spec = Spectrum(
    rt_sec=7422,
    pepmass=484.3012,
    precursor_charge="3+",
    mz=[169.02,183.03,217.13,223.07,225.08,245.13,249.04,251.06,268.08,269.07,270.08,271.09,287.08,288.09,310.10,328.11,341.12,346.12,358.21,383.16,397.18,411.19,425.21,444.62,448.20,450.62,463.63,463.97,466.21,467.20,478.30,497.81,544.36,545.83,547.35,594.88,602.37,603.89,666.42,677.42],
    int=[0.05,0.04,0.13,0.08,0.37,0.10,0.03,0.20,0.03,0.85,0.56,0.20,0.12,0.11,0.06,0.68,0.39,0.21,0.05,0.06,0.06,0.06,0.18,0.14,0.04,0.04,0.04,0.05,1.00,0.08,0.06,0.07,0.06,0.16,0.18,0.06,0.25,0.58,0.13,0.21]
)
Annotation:
497.81: y8 2+
547.35: y9 2+ +V
603.89: y10 2+ +L
677.42: y11 2+ +F
245.13: b2 +PF
358.21: b3 +L
545.83: b9 2+
602.37: b10 2+ +L
666.42: b11 2+ +K
594.88: y10-H2O 2+
217.13: a2
478.30: p-H2O 3+
Best candidate: PFLVVRHQLLKT
ID confidence: 0.99
Modified residues: none
Explained intensity: 25%
Bonds covered: 7 of 11
Species: Homo sapiens

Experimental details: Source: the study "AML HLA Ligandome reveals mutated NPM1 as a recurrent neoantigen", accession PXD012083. Organism of origin: Homo sapiens. The sample: material: peripheral blood mononuclear cells; clinical group: acute myeloid leukemia; extract: HLA-bound peptides (immunoprecipitation). Sample preparation did not include digestion with a protease. Fragment ions were generated by CID.